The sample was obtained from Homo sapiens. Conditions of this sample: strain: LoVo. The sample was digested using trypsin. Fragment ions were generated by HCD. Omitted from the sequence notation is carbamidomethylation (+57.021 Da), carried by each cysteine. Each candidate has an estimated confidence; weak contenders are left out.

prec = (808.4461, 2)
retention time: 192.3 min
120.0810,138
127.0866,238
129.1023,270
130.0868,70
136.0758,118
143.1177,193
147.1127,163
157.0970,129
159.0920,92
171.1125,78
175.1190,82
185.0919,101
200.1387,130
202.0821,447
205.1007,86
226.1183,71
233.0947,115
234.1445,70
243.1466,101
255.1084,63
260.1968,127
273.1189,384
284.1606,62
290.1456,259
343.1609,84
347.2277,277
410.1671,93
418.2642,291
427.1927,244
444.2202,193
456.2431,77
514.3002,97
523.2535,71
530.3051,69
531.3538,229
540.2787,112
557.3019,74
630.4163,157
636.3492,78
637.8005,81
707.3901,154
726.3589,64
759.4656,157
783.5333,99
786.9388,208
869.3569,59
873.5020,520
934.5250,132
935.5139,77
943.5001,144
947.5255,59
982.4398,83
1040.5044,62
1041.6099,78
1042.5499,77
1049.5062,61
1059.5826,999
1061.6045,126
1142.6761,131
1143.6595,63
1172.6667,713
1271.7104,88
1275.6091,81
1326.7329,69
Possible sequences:
1) SNAK[Carbamyl]LWNEVLASLK | high
Modified residues: carbamylation on K4; Monoisotopic mass: 1614.8730 Da; Precursor mass error: +2.9 ppm; Backbone bonds with an ion: 12 of 13; Protein's organism: Homo sapiens; Neutral mass: 1614.878 Da; Order not shown by the fragments: S1-N2
Peaks accounted for: 147.1127 (y1) | 260.1968 (y2) | 347.2277 (y3) | 418.2642 (y4) | 531.3538 (y5) | 630.4163 (y6) | 759.4656 (y7) | 873.5020 (y8) | 1059.5826 (y9) | 1172.6667 (y10) | 202.0821 (b2) | 273.1189 (b3) | 444.2202 (b4) | 557.3019 (b5) | 129.1023 (y1-18) | 130.0868 (y1-17) | 1042.5499 (y9-17) | 1326.7329 (y11-17) | 255.1084 (b3-18) | 427.1927 (b4-17) | 540.2787 (b5-17) | 726.3589 (b6-17) | 243.1466 (internal-AK[Carbamyl]) | 343.1609 (internal-NEV) | 456.2431 (internal-NEVL) | 159.0920 (immonium W)